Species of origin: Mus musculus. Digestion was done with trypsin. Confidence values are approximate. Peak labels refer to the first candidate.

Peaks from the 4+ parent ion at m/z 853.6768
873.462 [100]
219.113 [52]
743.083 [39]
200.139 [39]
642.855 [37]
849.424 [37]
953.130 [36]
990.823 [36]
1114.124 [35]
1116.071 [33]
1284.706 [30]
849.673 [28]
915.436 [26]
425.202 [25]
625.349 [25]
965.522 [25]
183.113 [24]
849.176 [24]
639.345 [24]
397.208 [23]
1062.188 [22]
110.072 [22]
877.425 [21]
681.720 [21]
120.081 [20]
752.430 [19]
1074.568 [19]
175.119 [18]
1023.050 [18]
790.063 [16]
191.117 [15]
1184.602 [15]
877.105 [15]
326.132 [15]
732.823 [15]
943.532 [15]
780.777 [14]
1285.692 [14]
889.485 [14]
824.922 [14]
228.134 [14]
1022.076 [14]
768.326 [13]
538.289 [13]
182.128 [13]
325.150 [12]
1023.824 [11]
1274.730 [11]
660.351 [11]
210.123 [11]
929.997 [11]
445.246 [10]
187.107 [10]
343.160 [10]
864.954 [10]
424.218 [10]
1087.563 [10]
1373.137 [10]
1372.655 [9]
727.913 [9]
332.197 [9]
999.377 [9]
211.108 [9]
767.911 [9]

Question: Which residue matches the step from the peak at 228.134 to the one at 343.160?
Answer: Observed 115.026, residue mass 115.027, matched to aspartate (D).

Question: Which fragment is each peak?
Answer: 110.072 (imm. H) | 120.081 (imm. F) | 175.119 (y(1)) | 200.139 (a(2)) | 210.123 (b(2)-H2O) | 211.108 (b(2)-NH3) | 228.134 (b(2)) | 325.150 (b(3)-H2O) | 326.132 (b(3)-NH3) | 343.160 (b(3)) | 397.208 (int(DALP)) | 424.218 (b(4)-H2O) | 425.202 (b(4)-NH3) | 538.289 (b(5)-NH3) | 625.349 (y(10)++) | 732.823 (b(13)-H2O++) | 767.911 (y(13)++) | 790.063 (y(21)+++) | 849.176 (parent-H2O++++) | 849.424 (parent-NH3++++) | 849.673 (parent-NH3++++ isotope) | 864.954 (y(15)-NH3++) | 873.462 (y(15)++) | 877.105 (y(23)+++) | 915.436 (y(24)+++) | 929.997 (y(16)++) | 953.130 (y(25)+++) | 965.522 (y(17)++) | 990.823 (y(26)+++) | 1023.050 (y(18)++) | 1062.188 (y(28)+++) | 1087.563 (y(19)++) | 1116.071 (y(20)++) | 1184.602 (y(21)++) | 1372.655 (y(24)++)

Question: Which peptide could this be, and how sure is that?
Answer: QVDVLIDTC(+57.02)HGEDALPNGLDVTFEVTELRR (99%)
Further peaks fit a co-eluting peptide: FALPSPQHILGLPIGQHIYLSTR, 3+, precursor 853.48. Ions: 219.113 (b(2)) | 332.197 (b(3)) | 639.345 (y(5)) | 752.430 (y(6)) | 889.485 (y(7)) | 1074.568 (y(9)) | 1274.730 (b(12)) | 1284.706 (y(11))